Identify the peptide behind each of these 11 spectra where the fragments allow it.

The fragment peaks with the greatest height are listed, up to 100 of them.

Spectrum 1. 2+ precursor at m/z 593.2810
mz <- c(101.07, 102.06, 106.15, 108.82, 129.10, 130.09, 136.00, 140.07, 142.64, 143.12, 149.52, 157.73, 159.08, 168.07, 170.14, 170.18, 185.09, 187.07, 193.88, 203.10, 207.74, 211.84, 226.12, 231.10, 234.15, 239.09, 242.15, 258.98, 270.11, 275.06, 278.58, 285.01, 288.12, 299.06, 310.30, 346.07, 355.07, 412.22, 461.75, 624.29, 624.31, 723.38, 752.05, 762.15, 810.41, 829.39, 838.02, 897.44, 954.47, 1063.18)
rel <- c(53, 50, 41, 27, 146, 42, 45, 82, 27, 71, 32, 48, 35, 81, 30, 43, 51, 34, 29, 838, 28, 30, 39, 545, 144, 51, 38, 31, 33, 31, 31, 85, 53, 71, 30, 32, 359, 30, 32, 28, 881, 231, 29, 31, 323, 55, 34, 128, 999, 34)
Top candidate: TEGSSVGGTFSR isolated at M+1, 90%
Modifications: none
Bonds covered: 5 of 11
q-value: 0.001
Order not shown by the fragments: T1-E2, G7-R12
What each peak is:
- 102.06: immonium E
- 159.08: internal GT
- 187.07: internal EG
- 203.10: a2
- 231.10: b2
- 270.11: b3-H2O
- 288.12: b3
- 624.31: y6
- 723.38: y7
- 810.41: y8
- 897.44: y9
- 954.47: y10

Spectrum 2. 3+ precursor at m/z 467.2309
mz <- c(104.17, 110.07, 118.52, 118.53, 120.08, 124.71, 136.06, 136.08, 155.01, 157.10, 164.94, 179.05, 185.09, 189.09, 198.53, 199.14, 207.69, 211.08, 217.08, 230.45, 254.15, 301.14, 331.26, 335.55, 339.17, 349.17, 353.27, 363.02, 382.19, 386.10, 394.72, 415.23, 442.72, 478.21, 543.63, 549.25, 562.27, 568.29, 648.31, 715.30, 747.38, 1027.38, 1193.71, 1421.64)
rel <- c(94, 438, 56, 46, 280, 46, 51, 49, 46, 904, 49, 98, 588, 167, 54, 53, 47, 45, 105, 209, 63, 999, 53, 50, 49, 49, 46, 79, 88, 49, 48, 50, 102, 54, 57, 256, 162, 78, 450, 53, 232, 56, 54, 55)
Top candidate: SPSPFHVVAEC[Carbamidomethyl]R[Methyl], 60% / SPSPFHVVAE[Methyl]C[Carbamidomethyl]R, 30%
These differ only in where the modification sits.
What each peak is, taking the likeliest candidate:
- 110.07: immonium H
- 120.08: immonium F
- 157.10: a2
- 185.09: b2
- 199.14: internal VV
- 349.17: y2
- 382.19: internal PFH
- 442.72: y7(2+)
- 478.21: y3
- 549.25: y4
- 648.31: y5
- 747.38: y6

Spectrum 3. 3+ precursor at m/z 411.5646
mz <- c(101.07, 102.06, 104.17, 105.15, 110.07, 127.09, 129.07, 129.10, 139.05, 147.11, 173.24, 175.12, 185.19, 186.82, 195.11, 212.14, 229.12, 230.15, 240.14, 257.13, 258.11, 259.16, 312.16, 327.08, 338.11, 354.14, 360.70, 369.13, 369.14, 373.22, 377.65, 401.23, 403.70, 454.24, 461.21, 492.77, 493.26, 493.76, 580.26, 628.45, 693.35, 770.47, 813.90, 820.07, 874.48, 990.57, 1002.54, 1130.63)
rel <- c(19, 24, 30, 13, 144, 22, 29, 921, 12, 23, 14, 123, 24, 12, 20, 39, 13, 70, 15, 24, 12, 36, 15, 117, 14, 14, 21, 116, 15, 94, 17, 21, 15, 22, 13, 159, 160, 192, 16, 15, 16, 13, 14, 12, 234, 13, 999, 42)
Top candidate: TKQEVEVSRR isolated at M+1, 99%
Modifications: none
Bonds covered: 6 of 9
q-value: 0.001
Order not shown by the fragments: V5-E6, V7-R9
What each peak is:
- 101.07: immonium Q
- 102.06: immonium E
- 175.12: y1
- 212.14: b2-H2O
- 229.12: internal EV
- 230.15: b2
- 258.11: internal QE
- 259.16: y4(2+)
- 373.22: y6(2+)
- 401.23: y3-NH3
- 492.77: y8-H2O(2+)
- 493.26: y8-NH3(2+)
- 493.76: y8-NH3(2+) isotope
- 874.48: y7
- 1002.54: y8
- 1130.63: y9

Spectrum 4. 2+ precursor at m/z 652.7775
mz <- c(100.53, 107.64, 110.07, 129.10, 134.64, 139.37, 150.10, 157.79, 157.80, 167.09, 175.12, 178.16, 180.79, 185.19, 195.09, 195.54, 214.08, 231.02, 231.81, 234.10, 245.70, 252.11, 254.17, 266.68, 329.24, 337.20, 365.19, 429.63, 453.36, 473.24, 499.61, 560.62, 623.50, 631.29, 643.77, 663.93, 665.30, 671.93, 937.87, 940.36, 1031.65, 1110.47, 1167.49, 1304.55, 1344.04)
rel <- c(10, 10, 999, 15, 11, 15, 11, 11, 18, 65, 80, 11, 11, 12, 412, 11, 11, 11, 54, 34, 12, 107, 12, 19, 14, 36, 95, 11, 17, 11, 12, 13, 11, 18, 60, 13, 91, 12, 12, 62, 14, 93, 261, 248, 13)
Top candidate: HGGIC[Carbamidomethyl]DC[Propionamide]QTSR, 75% / none of these, 25%
What each peak is:
- 110.07: immonium H
- 167.09: a2
- 175.12: y1
- 195.09: b2
- 234.10: b3-H2O
- 252.11: b3
- 337.20: a4
- 365.19: b4
- 473.24: y4-H2O
- 643.77: parent-H2O(2+)
- 665.30: y5
- 940.36: y7
- 1110.47: y9
- 1167.49: y10
- 1304.55: parent

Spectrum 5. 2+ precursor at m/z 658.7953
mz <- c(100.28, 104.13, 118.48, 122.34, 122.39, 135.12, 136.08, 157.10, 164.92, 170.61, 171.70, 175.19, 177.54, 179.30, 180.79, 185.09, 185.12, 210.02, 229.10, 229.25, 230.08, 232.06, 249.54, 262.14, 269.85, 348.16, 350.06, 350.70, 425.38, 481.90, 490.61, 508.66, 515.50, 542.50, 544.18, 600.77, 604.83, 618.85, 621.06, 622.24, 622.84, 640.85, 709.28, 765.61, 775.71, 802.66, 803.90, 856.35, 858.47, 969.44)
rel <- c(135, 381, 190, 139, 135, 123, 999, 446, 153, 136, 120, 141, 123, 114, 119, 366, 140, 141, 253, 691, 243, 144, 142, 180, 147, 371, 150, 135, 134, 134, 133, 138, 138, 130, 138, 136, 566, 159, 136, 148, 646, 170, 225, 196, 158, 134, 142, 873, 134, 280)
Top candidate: SPYLFSC[Carbamidomethyl]GE[Methyl]DK, 80% / SPYLFSC[Carbamidomethyl]GED[Methyl]K, 5% / none of these, 15%
These differ only in where the modification sits.
What each peak is, taking the likeliest candidate:
- 136.08: immonium Y
- 157.10: a2
- 185.09: b2
- 262.14: y2
- 348.16: b3
- 709.28: y6
- 856.35: y7
- 969.44: y8

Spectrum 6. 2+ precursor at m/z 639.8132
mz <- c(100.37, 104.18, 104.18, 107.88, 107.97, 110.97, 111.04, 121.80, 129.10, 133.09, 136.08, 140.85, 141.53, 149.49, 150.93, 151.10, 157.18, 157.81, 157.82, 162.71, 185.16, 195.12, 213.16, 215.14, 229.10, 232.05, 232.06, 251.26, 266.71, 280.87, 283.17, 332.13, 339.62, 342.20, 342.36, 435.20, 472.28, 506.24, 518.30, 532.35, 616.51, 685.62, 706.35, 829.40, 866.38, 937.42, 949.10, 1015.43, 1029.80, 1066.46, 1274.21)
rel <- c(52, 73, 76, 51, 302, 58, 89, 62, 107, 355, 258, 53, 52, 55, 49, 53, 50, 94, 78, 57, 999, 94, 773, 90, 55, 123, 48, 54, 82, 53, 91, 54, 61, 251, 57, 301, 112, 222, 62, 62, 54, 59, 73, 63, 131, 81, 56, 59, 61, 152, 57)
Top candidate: VLEAC[Carbamidomethyl]SIAC[Propionamide]NK, 75% / none of these, 25%
What each peak is:
- 129.10: y1-H2O
- 185.16: a2
- 213.16: b2
- 342.20: b3
- 435.20: y3
- 506.24: y4
- 706.35: y6
- 866.38: y7
- 937.42: y8
- 1066.46: y9

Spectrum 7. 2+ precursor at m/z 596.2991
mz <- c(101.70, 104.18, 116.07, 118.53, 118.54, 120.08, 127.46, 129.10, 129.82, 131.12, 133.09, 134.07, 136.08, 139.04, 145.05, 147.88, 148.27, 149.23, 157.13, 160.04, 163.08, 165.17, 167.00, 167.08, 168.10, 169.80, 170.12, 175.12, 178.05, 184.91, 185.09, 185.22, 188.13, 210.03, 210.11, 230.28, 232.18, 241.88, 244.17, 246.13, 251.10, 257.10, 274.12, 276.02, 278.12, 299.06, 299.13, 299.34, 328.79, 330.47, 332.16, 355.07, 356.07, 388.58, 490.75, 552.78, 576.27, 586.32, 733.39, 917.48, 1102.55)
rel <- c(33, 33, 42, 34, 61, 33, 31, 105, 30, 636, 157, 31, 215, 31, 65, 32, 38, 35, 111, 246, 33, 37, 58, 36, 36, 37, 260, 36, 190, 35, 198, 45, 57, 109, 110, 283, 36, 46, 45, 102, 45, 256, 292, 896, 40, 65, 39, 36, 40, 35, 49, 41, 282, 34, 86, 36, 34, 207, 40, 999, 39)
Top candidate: LC[Carbamidomethyl]PSFPASSPK isolated at M+1, 70% / none of these, 30%
What each peak is:
- 120.08: immonium F
- 129.10: y1-H2O
- 244.17: y2
- 246.13: a2
- 274.12: b2
- 332.16: internal PSF
- 586.32: y6
- 733.39: y7
- 917.48: y9

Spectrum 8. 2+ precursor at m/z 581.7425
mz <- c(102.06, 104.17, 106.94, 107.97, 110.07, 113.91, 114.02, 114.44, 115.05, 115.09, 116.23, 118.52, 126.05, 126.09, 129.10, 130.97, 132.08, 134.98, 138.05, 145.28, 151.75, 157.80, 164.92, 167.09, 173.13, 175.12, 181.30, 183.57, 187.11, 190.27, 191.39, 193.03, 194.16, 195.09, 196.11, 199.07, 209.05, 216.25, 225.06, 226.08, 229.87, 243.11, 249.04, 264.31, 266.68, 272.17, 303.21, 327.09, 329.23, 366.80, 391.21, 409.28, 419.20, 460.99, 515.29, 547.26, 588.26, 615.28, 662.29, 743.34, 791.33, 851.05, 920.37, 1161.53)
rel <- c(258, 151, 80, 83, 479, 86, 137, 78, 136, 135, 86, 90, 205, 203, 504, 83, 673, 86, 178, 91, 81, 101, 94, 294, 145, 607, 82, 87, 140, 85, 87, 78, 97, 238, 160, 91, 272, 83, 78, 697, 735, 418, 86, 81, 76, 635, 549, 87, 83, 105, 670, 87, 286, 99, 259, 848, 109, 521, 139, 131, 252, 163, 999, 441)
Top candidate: NQEEDC[Propionamide]TPR, 75% / none of these, 25%
What each peak is:
- 102.06: immonium E
- 175.12: y1
- 226.08: b2-NH3
- 243.11: b2
- 272.17: y2
- 547.26: y4
- 662.29: y5
- 791.33: y6
- 920.37: y7

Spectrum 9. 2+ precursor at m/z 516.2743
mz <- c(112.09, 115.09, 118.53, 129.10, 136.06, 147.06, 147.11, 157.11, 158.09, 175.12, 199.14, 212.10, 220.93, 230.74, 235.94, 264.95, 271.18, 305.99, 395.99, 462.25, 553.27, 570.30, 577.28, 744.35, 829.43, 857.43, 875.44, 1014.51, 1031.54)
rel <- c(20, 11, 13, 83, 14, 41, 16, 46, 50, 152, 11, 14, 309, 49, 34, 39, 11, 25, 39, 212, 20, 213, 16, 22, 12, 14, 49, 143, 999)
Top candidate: RNLADC[Propionamide]LR, 90%
Modifications: propionamide on C6
Bonds covered: 5 of 7
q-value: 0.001
Order not shown by the fragments: N2-A4
What each peak is:
- 112.09: immonium R-NH3
- 157.11: y1-H2O
- 158.09: y1-NH3
- 175.12: y1
- 271.18: y2-NH3
- 462.25: y3
- 553.27: b5-NH3
- 570.30: b5
- 577.28: y4
- 744.35: b6
- 829.43: a7
- 857.43: b7
- 875.44: y7
- 1031.54: parent

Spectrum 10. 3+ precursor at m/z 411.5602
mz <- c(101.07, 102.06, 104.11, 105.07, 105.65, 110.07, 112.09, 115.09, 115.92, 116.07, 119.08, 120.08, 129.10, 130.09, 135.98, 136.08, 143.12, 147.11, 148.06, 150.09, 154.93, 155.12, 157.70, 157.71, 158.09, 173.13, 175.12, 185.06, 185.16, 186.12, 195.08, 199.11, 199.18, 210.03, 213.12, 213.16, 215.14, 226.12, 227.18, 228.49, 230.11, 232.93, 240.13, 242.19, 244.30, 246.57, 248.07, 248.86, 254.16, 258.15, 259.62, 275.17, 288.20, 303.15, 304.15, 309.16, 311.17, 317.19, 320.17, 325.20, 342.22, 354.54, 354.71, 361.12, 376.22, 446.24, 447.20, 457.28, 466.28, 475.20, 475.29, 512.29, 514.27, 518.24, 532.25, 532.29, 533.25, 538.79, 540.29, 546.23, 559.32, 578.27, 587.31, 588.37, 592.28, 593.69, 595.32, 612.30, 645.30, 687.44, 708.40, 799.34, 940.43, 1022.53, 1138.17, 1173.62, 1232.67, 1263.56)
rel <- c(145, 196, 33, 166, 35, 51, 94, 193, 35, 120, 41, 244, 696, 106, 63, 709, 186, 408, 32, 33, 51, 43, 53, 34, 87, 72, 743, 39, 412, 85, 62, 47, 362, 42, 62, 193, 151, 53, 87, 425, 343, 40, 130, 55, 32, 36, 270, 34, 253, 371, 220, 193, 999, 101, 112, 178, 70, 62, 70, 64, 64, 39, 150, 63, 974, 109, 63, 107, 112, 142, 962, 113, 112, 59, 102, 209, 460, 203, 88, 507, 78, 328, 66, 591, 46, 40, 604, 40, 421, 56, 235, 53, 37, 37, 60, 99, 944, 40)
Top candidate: unknown

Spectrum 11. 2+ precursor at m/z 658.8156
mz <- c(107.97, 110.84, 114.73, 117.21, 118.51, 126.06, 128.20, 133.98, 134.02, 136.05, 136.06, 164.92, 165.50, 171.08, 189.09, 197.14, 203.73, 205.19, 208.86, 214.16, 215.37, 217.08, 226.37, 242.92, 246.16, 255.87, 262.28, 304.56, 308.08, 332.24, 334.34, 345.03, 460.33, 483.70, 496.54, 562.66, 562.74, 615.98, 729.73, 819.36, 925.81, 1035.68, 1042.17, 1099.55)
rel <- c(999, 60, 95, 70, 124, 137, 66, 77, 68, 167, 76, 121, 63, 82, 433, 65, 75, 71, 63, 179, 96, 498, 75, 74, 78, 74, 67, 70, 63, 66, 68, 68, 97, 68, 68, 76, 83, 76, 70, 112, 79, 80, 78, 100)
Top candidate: not identified

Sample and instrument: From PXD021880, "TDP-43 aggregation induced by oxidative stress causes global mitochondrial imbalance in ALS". Sample from Mus musculus. The digesting enzyme was trypsin. The measurements were made on Q Exactive HF. The software merged each recognised isotope cluster into one peak at charge 1.